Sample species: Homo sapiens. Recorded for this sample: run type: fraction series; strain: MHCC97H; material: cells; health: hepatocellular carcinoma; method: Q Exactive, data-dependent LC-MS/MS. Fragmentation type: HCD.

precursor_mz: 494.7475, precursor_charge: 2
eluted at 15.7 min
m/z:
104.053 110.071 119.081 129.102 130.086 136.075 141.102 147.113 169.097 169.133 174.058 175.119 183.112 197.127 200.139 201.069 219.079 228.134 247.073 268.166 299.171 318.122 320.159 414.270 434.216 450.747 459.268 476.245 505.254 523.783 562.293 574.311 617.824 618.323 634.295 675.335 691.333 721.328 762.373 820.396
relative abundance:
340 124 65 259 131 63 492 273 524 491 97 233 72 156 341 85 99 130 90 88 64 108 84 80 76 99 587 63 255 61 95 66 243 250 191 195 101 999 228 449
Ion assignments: y1 at 175.119, y3 at 434.216, y4 at 505.254, y5 at 634.295, y6 at 721.328, y7 at 820.396, b2 at 169.097, b3 at 268.166, y2-NH3 at 318.122, a2 at 141.102, PV-CO internal at 169.133, PV internal at 197.127
Call: APVSEAVC(+57.02)R
Confidence: near certain, 99%
Modifications: carbamidomethylation on C8; Monoisotopic mass: 987.4808 Da; Error: -0.3 ppm; Matched intensity: 48%; Backbone bonds with an ion: 6 of 8; Source protein: Calpastatin (CAST, P20810); Species: Homo sapiens; Measured neutral mass: 987.480 Da